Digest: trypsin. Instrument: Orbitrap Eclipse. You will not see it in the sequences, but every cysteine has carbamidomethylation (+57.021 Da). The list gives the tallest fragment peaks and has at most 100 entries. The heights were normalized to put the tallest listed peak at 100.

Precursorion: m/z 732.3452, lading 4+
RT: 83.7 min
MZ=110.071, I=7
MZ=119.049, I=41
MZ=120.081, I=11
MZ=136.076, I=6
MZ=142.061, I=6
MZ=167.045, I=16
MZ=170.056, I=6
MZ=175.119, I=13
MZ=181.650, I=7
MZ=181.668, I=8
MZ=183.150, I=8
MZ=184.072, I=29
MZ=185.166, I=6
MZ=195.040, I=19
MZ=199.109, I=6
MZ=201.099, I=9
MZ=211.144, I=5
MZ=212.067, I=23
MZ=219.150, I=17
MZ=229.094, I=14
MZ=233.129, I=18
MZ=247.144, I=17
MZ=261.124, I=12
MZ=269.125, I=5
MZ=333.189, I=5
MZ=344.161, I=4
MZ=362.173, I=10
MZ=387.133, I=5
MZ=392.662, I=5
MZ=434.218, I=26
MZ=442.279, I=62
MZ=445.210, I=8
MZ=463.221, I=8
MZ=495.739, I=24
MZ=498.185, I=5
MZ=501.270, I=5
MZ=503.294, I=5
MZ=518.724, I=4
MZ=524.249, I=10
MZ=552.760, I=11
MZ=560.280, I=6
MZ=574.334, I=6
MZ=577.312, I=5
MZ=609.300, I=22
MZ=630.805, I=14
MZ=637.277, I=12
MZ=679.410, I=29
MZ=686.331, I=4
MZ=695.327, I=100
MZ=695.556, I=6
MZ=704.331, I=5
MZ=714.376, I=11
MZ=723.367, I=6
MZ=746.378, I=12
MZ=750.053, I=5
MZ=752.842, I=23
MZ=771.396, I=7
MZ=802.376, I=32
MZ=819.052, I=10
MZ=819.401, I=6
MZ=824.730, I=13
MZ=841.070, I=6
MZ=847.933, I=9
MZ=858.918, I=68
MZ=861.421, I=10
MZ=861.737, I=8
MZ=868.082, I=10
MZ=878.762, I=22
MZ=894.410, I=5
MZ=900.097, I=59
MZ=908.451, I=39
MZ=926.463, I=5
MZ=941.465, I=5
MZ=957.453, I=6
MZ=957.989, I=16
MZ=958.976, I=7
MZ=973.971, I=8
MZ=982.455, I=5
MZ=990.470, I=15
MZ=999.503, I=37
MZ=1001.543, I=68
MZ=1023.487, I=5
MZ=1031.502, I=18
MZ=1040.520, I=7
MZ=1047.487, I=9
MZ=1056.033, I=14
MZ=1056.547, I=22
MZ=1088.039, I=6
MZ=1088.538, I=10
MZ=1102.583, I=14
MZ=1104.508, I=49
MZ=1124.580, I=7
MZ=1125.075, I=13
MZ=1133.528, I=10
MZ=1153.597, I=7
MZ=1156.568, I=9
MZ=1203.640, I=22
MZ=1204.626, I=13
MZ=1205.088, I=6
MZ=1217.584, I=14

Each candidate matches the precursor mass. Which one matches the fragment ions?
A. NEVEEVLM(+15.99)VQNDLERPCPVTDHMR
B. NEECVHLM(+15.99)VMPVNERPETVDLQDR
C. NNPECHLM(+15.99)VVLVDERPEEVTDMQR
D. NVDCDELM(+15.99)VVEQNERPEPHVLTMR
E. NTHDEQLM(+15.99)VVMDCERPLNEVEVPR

C
b and y ion matches: 2 for A, 1 for B, 18 for C, 1 for D and 1 for E.

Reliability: very strong
Interpreted peaks:
y11++: 695.327
y14++: 858.918
y22+++: 900.097
y9: 1104.508
y15++: 908.451
y17-CH4SO++: 999.503
y13++: 802.376
y3: 434.218
b2-NH3: 212.067
y12++: 752.842
y17++: 1031.502
y16++: 957.989
b2: 229.094
y10++: 630.805
y20+++: 824.730
y19-CH4SO++ isotope: 1125.075
y1: 175.119
int. PECHL: 637.277
y9++: 552.760
y18++ isotope: 1088.538
a2: 201.099
y19++: 1156.568
y19+++: 771.396
immonium H: 110.071
y19-CH4SO++: 1124.580
y18++: 1088.039
int. PEC: 387.133
b8-NH3++: 498.185
y11-H2O++: 686.331